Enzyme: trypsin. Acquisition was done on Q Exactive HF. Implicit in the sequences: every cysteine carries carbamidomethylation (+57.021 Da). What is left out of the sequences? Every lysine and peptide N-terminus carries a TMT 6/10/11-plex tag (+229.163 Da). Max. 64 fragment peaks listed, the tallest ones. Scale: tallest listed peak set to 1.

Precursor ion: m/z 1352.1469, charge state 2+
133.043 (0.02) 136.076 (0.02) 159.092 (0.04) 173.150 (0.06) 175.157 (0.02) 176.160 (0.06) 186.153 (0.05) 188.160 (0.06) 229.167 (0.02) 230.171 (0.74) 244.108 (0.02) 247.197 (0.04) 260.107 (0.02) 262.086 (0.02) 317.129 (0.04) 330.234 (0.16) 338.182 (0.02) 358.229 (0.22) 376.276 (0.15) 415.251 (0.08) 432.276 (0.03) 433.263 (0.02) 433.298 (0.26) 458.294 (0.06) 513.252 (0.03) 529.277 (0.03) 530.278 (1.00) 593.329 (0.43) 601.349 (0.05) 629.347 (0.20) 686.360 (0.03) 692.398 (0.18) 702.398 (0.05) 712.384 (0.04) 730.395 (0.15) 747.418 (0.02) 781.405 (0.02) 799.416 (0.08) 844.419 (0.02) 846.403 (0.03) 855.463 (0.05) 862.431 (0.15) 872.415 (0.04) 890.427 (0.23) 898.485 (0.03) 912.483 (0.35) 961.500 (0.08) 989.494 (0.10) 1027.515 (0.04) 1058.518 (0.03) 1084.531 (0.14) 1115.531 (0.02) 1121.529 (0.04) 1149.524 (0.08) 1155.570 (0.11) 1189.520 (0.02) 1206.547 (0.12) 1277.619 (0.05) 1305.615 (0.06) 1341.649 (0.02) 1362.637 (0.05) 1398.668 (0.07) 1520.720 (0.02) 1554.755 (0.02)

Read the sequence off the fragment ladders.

The uncharged mass of the precursor at m/z 1352.1469 (2+) is 2702.279 Da.

y series, read from the C-terminus, starting from water plus a proton (19.018):
y1 376.276: +357.258 = K(+229.16)
y2 433.298: +57.022 = G
y3 593.329: +160.031 = C(+57.02)
y4 692.398: +99.069 = V
y5 855.463: +163.065 = Y
y6 912.483: +57.020 = G
y7 1027.515: +115.032 = D
y8 1084.531: +57.016 = G
y9 1155.570: +71.039 = A
y10 1341.649: +186.079 = W
y11 1398.668: +57.019 = G
y? 1554.755: +156.087 = a gap, perhaps R, or G + V
Step from the last y ion to MH+: 1148.53 = an unresolved gap

The b series goes from the N-terminus, and its starting value is a proton (1.007):
b1 358.229: +357.222 = Q with the terminal +229.16
b2 415.251: +57.022 = G
b3 530.278: +115.027 = D
b4 629.347: +99.069 = V
b5 730.395: +101.048 = T
b6 890.427: +160.032 = C(+57.02)
b7 989.494: +99.067 = V
b8 1149.524: +160.030 = C(+57.02)
b9 1206.547: +57.023 = G
b10 1305.615: +99.068 = V
b11 1362.637: +57.022 = G

Peptide matched to the spectrum: QGDVTCVCGVGWAGDGYVCGK, computed mass 2702.266 Da.

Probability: 99%
Annotated peaks:
530.278	b3
230.171	tag ion
593.329	y3
912.483	y6
433.298	y2
890.427	b6
358.229	b1
629.347	b4
692.398	y4
330.234	a1
376.276	y1
730.395	b5
862.431	a6
1084.531	y8
1206.547	b9
1155.570	y9
989.494	b7
961.500	a7
415.251	b2
1149.524	b8
1398.668	y11
1305.615	b10
1277.619	a10
1362.637	b11
702.398	a5
855.463	y5
601.349	a4
159.092	imm(W)
1027.515	y7
872.415	b6-18
1121.529	a8
712.384	b5-18
317.129	VCG internal
513.252	b3-17
244.108	GW internal
136.076	imm(Y)
1554.755	y13
1341.649	y10
133.043	imm(C(cam))
260.107	CV internal
262.086	TC internal
1189.520	b9-17